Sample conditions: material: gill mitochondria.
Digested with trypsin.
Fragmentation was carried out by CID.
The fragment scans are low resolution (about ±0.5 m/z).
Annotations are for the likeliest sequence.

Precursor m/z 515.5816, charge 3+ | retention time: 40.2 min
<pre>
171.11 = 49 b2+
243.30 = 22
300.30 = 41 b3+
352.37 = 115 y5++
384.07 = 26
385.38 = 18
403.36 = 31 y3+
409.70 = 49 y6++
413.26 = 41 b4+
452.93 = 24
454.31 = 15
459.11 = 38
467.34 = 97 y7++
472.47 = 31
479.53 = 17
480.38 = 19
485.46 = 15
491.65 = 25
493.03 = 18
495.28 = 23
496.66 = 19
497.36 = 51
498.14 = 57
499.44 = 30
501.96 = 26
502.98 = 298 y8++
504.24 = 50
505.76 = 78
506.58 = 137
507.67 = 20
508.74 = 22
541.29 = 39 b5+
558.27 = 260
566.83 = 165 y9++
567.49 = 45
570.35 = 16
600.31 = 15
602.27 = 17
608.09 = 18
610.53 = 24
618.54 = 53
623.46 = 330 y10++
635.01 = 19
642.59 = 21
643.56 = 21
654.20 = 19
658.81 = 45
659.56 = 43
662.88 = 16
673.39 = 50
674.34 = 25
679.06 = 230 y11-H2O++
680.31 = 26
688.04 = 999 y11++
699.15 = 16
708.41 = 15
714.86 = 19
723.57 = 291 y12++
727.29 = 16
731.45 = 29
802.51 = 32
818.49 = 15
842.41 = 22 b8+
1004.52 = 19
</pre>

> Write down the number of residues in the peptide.
Residue count: 13.

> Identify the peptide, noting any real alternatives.
VAELQADDYHLDR
Conf.: 99%

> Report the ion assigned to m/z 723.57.
mz=723.57; ion=y12++; description=the last 12 residues (AELQADDYHLDR), charge 2+

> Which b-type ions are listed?
b2, b3, b4, b5 and b8.

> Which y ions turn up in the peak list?
y3, y5, y6, y7, y8, y9, y10, y11 and y12.

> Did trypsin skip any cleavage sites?
Missed sites: 0.